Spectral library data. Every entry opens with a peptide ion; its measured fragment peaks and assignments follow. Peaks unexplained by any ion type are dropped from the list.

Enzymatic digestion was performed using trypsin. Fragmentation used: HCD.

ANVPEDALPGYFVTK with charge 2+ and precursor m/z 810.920
picco 120.081: 0.561 imm F
picco 129.102: 0.324 y1-18
picco 136.075: 0.307 imm Y
picco 147.113: 0.152 y1
picco 186.087: 1.000 b2
picco 285.155: 0.163 b3
picco 342.130: 0.237 int. PED
picco 413.166: 0.217 int. PEDA
picco 526.249: 0.232 int. PEDAL
picco 668.841: 0.314 y12(2+)
picco 714.378: 0.526 y6
picco 1110.582: 0.225 y10
picco 1239.619: 0.118 y11
picco 1336.678: 0.624 y12
ID confidence: 0.98

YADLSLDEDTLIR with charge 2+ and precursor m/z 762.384
picco 136.076: 0.621 imm Y
picco 173.128: 0.031 int. LS-28
picco 175.119: 0.132 y1
picco 201.123: 0.157 int. LS
picco 207.113: 0.364 a2
picco 229.118: 0.053 int. DL
picco 235.107: 0.243 b2
picco 288.202: 0.049 y2
picco 298.141: 0.027 int. DLS-18
picco 300.154: 0.038 int. ADL
picco 316.153: 0.053 int. DLS
picco 350.134: 0.792 b3
picco 401.286: 0.034 y3
picco 435.224: 0.109 a4
picco 463.217: 0.038 b4
picco 502.335: 0.194 y4
picco 532.240: 0.056 b5-18
picco 550.250: 0.045 b5
picco 617.364: 0.096 y5
picco 746.402: 0.256 y6
picco 861.430: 0.507 y7
picco 974.515: 0.435 y8
picco 1043.528: 0.046 y9-18
picco 1061.547: 1.000 y9
picco 1174.630: 0.195 y10
picco 1271.643: 0.034 y11-18
picco 1289.656: 0.342 y11
picco 1360.695: 0.083 y12
ID confidence: 0.99

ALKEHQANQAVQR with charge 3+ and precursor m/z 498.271
picco 157.134: 1.000 a2
picco 175.119: 0.413 y1
picco 185.128: 0.192 b2
picco 267.109: 0.076 int. EH
picco 303.179: 0.241 y2
picco 354.196: 0.194 b6(2+)
picco 389.714: 0.090 b7(2+)
picco 402.246: 0.445 y3
picco 473.283: 0.581 y4
picco 492.596: 0.219 precursor-17(3+)
picco 517.760: 0.081 y9-17(2+)
picco 526.276: 0.176 y9(2+)
picco 579.329: 0.216 b5
picco 584.319: 0.085 y5-17
picco 601.343: 0.307 y5
picco 646.333: 0.307 y11-17(2+)
picco 654.842: 0.576 y11(2+)
picco 715.387: 0.357 y6
picco 786.420: 0.347 y7
ID confidence: 0.99